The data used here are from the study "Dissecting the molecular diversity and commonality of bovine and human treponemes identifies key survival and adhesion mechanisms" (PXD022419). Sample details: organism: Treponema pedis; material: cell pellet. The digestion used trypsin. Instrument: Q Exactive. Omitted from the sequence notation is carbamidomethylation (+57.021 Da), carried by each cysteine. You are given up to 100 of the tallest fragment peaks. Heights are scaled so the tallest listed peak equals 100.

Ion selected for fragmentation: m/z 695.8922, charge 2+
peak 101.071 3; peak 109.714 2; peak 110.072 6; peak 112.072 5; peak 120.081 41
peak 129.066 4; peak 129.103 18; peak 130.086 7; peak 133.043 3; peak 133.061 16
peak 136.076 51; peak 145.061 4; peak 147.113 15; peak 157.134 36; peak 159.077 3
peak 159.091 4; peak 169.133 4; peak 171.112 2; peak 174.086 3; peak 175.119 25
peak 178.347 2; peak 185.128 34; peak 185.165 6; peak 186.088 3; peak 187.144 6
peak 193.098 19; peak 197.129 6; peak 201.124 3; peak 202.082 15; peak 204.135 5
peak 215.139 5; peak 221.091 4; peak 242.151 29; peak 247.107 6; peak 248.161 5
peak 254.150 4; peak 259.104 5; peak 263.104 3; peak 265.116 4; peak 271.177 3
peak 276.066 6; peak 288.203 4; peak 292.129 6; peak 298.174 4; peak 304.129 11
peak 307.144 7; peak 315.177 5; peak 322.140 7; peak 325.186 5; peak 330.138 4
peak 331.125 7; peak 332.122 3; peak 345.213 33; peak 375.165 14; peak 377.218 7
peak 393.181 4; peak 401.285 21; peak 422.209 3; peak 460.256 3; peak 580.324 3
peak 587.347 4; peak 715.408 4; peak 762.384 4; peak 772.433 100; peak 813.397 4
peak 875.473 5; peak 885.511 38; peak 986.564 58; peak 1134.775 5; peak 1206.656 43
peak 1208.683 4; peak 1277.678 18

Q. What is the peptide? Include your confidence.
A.
- IAGYTLGQADILR, very strong

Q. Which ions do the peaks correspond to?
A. [(101.071, "imm Q"), (129.066, "internal AG"), (136.076, "imm Y"), (157.134, "a(2)"), (171.112, "internal LG"), (175.119, "y(1)"), (185.128, "b(2)"), (186.088, "internal GQ"), (187.144, "internal TL-CO"), (193.098, "internal GY-CO"), (197.129, "internal TL-H2O"), (215.139, "internal TL"), (221.091, "internal GY"), (242.151, "b(3)"), (247.107, "internal YT-H2O"), (265.116, "internal YT"), (271.177, "y(2)-NH3"), (288.203, "y(2)"), (292.129, "internal AGY"), (304.129, "internal GYT-H2O"), (322.140, "internal GYT"), (401.285, "y(3)"), (587.347, "y(5)"), (715.408, "y(6)"), (772.433, "y(7)"), (875.473, "b(9)"), (885.511, "y(8)"), (986.564, "y(9)"), (1206.656, "y(11)"), (1277.678, "y(12)")]

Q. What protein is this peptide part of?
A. DNA polymerase III subunit alpha (dnaE, S5ZTB4, Treponema pedis), residues 692 to 704.

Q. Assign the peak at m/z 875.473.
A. That peak, m/z 875.473, is b(9): the first 9 residues (IAGYTLGQA), charge 1+.

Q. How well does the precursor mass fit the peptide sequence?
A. The mass error is +5.9 ppm, as the calculated m/z is 695.8881.

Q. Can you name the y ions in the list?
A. y1, y2, y3, y5, y6, y7, y8, y9, y11 and y12.